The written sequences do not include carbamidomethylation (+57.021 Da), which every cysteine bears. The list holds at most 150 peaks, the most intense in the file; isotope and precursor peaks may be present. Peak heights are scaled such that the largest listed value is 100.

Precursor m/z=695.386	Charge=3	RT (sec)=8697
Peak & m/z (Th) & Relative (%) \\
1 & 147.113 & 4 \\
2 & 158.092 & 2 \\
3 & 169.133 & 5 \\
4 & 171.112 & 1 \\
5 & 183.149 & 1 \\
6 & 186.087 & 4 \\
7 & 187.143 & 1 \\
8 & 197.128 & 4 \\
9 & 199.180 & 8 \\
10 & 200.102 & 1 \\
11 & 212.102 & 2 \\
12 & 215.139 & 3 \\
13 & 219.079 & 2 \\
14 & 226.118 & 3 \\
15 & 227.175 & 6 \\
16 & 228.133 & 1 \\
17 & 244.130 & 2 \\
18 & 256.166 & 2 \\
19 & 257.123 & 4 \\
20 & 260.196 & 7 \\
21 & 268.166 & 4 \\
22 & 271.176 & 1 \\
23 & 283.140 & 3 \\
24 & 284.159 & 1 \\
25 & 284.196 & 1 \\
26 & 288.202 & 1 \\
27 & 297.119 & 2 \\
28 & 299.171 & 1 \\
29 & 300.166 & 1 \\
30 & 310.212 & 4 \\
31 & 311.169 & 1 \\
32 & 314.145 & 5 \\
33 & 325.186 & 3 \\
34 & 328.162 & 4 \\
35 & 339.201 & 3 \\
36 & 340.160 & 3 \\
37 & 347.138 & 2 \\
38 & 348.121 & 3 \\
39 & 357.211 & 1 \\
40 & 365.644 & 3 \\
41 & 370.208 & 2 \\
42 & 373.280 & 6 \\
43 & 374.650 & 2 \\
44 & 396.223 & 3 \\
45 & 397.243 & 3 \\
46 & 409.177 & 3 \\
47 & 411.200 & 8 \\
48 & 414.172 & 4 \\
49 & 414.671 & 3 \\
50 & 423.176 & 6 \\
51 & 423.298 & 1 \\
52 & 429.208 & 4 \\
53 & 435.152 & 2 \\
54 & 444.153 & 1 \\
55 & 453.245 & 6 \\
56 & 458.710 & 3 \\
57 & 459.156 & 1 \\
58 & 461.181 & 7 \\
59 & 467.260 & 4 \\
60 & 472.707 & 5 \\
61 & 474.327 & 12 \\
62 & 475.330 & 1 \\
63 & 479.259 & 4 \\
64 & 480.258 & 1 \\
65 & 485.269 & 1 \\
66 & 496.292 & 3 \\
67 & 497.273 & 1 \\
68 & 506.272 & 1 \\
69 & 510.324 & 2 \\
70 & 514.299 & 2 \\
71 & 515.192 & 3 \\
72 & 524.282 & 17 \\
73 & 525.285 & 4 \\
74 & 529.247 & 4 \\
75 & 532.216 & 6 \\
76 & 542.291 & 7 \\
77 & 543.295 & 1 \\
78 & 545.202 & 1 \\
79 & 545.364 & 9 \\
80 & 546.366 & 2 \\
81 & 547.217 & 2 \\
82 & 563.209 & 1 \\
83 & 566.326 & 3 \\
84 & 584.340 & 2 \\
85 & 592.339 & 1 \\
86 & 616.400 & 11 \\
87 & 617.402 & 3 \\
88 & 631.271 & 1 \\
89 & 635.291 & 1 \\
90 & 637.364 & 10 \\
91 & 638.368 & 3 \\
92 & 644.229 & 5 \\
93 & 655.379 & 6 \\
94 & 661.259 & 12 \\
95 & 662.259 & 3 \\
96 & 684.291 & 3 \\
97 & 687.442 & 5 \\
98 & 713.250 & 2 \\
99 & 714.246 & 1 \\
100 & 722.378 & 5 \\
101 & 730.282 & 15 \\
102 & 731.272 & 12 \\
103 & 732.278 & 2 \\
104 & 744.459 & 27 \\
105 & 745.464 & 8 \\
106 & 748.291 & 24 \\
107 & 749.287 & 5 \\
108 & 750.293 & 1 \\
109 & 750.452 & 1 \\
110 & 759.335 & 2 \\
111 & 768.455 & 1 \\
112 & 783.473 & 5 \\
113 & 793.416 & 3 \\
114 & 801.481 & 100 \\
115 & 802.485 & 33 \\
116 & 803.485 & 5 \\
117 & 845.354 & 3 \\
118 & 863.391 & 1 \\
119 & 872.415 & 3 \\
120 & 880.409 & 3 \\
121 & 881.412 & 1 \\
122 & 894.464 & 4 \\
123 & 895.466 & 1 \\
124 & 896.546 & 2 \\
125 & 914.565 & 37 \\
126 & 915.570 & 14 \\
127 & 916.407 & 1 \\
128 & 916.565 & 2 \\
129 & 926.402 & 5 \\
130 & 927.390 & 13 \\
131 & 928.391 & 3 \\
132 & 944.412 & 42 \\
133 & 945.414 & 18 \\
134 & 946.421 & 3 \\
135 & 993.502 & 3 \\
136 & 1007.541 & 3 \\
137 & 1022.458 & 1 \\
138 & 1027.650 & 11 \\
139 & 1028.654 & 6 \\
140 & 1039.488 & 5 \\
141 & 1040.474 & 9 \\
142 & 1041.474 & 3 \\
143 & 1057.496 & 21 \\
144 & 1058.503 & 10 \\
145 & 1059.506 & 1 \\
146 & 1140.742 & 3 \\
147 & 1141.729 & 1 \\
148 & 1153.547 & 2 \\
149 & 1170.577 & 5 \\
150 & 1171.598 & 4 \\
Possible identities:
- NAQM[Oxidation]AESPVLLIGGAAATLLK	99%
Elemental formula: C91H158N24O29S; Calculated mass: 2083.1347 Da; Matched intensity: 75%; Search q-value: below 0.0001; Protein match: 2-hydroxyacyl-CoA lyase 2 (MEDL_56214, A0A8S3UCU0); Protein positions: 152-172; Protein's organism: Mytilus edulis; Stretches of unproven order: N1-A2, P8-V9
Ions assigned:
147.113 → y1
260.196 → y2
373.280 → y3
187.143 → y3²⁺
474.327 → y4
545.364 → y5
616.400 → y6
687.442 → y7
744.459 → y8
801.481 → y9
914.565 → y10
1027.650 → y11
1140.742 → y12
186.087 → b2
314.145 → b3
461.181 → b4
532.216 → b5
661.259 → b6
748.291 → b7
944.412 → b9
1057.496 → b10
1170.577 → b11
783.473 → y9-H2O
896.546 → y10-H2O
768.455 → y16-NH3²⁺
297.119 → b3-NH3
444.153 → b4-NH3
515.192 → b5-NH3
644.229 → b6-NH3
684.291 → b7-CH4SO
730.282 → b7-H2O
731.272 → b7-NH3
880.409 → b9-CH4SO
926.402 → b9-H2O
927.390 → b9-NH3
993.502 → b10-CH4SO
1039.488 → b10-H2O
1040.474 → b10-NH3
1153.547 → b11-NH3
158.092 → a2
169.133 → internal-PV-CO
171.112 → internal-IG
197.128 → internal-PV
199.180 → internal-LL-CO
200.102 → internal-AQ
215.139 → internal-TL
219.079 → internal-M[Oxidation]A
226.118 → internal-AAT-H2O
227.175 → internal-LL
228.133 → internal-IGG
244.130 → internal-AAT
257.123 → internal-GGAA
284.159 → internal-SPV
284.196 → internal-LIG
299.171 → internal-IGGA
310.212 → internal-PVL
347.138 → internal-AQM[Oxidation]
348.121 → internal-M[Oxidation]AE
357.211 → internal-AATL
397.243 → internal-SPVL
423.298 → internal-PVLL
435.152 → internal-M[Oxidation]AES
475.330 → y4 iso1
546.366 → y5 iso1
617.402 → y6 iso1
662.259 → b6 iso1
732.278 → b7-NH3 iso1
745.464 → y8 iso1
802.485 → y9 iso1
803.485 → y9 iso2
881.412 → b9-CH4SO iso1
915.570 → y10 iso1
916.565 → y10 iso2
928.391 → b9-NH3 iso1
945.414 → b9 iso1
946.421 → b9 iso2
1028.654 → y11 iso1
1041.474 → b10-NH3 iso1
1058.503 → b10 iso1
1059.506 → b10 iso2

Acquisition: Sampled organism(s): Mytilus edulis. Conditions of this sample: material: digestive gland mitochondria; extract: phosphoprotein enrichment; treatment: hypoxia-reoxygenation (10 min anoxia, 15 min reoxygenation). The sample was digested using trypsin. Data were collected on Q Exactive.